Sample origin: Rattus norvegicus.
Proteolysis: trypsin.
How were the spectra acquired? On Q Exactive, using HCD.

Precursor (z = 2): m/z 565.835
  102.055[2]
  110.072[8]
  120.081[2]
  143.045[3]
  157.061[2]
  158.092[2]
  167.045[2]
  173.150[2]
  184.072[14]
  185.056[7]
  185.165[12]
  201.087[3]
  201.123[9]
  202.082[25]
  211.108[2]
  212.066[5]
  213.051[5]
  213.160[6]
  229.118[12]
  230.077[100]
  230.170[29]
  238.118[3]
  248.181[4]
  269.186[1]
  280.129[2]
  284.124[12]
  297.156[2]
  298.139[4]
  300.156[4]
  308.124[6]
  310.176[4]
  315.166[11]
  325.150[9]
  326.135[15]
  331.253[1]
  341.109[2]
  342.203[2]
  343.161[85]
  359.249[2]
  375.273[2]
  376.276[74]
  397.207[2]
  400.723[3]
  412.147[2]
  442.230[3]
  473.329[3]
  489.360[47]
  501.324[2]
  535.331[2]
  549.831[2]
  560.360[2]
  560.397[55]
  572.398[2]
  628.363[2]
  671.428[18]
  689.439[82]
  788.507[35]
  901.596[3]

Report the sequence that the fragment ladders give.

The neutral mass of the precursor (m/z 565.835, 2+) is 1129.655 Da.

y series, C-terminal residue first, counted from water plus a proton (19.018):
y1 376.276: +357.258 = K(+229.16)
y2 489.360: +113.084 = L/I
y3 560.397: +71.037 = A
y4 689.439: +129.042 = E
y5 788.507: +99.068 = V
y6 901.596: +113.089 = L/I
What remains between the final y ion and the whole peptide (MH+)? 229.07 = a gap that may be D + N (this step gives no order)

For the b series, read from the N-terminus and start from a proton (1.007):
b2 230.077: +229.070 = a gap that may be D + N (this step gives no order)
b3 343.161: +113.084 = L/I
b4 442.230: +99.069 = V

That gives [gap 229.070]LVEALK(tmt); these steps do not settle the rest. I and L are not distinguished.

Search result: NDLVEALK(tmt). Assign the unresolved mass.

ND weighs 229.070, for the gap of 229.070.
Total: 1129.655 Da calculated, 1129.655 Da from the precursor.

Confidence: 0.99
Fragment annotation: E immonium at 102.055, LV-CO internal at 185.165, EA internal at 201.087, DL-CO internal at 201.123, a2 at 202.082, b2-H2O at 212.066, b2-NH3 at 213.051, LV internal at 213.160, DL internal at 229.118, b2 at 230.077, intact tag at 230.170, VEA internal at 300.156, a3 at 315.166, b3-H2O at 325.150, b3-NH3 at 326.135, LVE internal at 342.203, b3 at 343.161, y1-NH3 at 359.249, y1 at 376.276, b4 at 442.230, y2 at 489.360, y3 at 560.397, y4-H2O at 671.428, y4 at 689.439, y5 at 788.507, y6 at 901.596